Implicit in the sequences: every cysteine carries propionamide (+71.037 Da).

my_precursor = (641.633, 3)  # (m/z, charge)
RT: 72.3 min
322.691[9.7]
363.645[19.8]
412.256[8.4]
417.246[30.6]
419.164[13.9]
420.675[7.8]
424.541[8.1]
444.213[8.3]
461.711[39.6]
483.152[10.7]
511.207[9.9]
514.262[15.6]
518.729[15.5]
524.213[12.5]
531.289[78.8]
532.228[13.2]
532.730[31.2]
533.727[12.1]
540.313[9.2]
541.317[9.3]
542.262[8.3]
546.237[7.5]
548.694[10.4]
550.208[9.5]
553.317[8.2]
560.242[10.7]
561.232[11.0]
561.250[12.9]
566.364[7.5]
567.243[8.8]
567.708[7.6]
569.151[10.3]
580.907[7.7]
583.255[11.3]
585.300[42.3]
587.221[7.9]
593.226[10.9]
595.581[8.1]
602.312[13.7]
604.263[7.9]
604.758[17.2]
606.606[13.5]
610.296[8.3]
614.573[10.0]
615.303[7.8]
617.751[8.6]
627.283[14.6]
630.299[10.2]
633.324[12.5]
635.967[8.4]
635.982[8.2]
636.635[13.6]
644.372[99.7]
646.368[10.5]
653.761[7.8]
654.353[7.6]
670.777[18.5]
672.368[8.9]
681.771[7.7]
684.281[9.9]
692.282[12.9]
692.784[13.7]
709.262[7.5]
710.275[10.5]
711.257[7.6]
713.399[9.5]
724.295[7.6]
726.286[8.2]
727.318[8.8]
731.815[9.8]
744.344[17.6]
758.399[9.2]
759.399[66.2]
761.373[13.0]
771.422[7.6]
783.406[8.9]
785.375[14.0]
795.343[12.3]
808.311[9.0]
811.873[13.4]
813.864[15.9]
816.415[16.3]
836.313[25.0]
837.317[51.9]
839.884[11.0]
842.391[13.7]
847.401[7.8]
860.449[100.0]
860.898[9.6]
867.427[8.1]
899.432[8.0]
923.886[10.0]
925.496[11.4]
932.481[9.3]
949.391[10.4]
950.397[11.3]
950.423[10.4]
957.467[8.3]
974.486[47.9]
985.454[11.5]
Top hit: ANLQIDQINTDLNLER and an iron(III) ion in place of three protons (+52.911 Da), position not fixed by the fragments - high, 90%
Fragment matches:
y5 2+	322.691
y3	417.246
y4-NH3	514.262
y4	531.289
b5	540.313
y5	644.372
y11 2+	692.282
y11 2+ iso1	692.784
y6	759.399
a7	808.311
b7	836.313
y7	860.449
y14-NH3 2+	860.898
b8	949.391
b8 iso1	950.397
y8-NH3	957.467
y8	974.486

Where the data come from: The material is from Homo sapiens. The sample was digested using trypsin. Acquired on timsTOF Pro.